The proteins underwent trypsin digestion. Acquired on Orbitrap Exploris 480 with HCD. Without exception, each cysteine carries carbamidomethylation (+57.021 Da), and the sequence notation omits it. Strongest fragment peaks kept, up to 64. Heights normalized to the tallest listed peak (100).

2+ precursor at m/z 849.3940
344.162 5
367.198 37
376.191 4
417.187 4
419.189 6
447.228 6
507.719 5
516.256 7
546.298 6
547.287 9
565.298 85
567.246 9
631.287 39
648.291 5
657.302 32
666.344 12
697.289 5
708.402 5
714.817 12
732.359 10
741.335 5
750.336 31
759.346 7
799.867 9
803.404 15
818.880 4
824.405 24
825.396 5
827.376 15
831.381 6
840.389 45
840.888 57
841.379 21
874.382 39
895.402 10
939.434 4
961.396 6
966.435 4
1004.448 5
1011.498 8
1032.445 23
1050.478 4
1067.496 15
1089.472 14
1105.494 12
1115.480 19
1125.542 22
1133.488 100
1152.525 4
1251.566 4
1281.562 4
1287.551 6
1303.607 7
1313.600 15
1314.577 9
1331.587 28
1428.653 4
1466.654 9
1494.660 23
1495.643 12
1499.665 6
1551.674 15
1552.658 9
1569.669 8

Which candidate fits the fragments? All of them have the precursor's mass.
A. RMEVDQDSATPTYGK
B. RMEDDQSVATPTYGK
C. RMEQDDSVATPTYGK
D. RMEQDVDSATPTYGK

Best fit: A

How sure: very high, 99%
Ions assigned: y3 367.198, b3 417.187, PTYG internal 419.189, b9-18^2+ 507.719, b4 516.256, y5-18 547.287, y5 565.298, b10^2+ 567.246, b5 631.287, b12-18^2+ 657.302, y6 666.344, b6-18 741.335, b6 759.346, y8 824.405, precursor-18^2+ 840.389, precursor-17^2+ 840.888, b7 874.382, y9 939.434, b8 961.396, a9 1004.448, b9 1032.445, y10-17 1050.478, y10 1067.496, a10 1105.494, b10-18 1115.480, b10 1133.488, b12-17 1314.577, b12 1331.587, a13 1466.654, b13 1494.660, b14 1551.674